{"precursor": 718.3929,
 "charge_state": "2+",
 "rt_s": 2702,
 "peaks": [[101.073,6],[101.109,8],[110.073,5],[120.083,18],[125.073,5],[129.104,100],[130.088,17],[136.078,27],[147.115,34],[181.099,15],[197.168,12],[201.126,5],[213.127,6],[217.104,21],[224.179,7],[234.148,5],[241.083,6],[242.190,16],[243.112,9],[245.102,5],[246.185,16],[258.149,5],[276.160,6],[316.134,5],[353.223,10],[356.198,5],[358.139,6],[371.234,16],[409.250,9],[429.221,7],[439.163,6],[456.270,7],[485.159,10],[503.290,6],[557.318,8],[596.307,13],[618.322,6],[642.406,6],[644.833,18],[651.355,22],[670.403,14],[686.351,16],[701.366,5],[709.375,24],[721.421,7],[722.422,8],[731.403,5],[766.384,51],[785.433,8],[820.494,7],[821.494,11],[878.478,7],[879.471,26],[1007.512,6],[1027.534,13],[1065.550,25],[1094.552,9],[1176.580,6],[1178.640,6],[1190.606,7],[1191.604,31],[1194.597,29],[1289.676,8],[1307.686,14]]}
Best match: KLEWIN[Deamidated]NQYVK
Probability correct: 99%
Molecular formula: C67H102N16O19
Precursor mass error: +14.3 ppm
Explained intensity: 62%
Bond coverage: 9 of 10
Precursor neutral mass: 1434.771 Da
Annotation:
m/z 101.073: imm Q
m/z 101.109: a1
m/z 129.104: y1-H2O
m/z 130.088: y1-NH3
m/z 136.078: imm Y
m/z 147.115: y1
m/z 224.179: b2-H2O
m/z 242.190: b2
m/z 243.112: NQ internal
m/z 246.185: y2
m/z 316.134: EW internal
m/z 353.223: b3-H2O
m/z 358.139: N[Deamidated]NQ internal
m/z 371.234: b3
m/z 409.250: y3
m/z 429.221: LEW internal
m/z 557.318: b4
m/z 642.406: a5
m/z 651.355: y5
m/z 670.403: b5
m/z 766.384: y6
m/z 785.433: b6
m/z 879.471: y7
m/z 1027.534: b8
m/z 1065.550: y8
m/z 1176.580: y9-H2O
m/z 1190.606: b9
m/z 1194.597: y9
m/z 1289.676: b10
m/z 1307.686: y10

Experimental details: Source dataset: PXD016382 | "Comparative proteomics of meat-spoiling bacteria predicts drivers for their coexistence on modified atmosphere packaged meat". Sample conditions: material: bacterial cells; medium: meat simulation medium; time: exponential growth phase. Protease for the digest: trypsin. Precursors were fragmented using HCD; instrument: Q Exactive HF-X.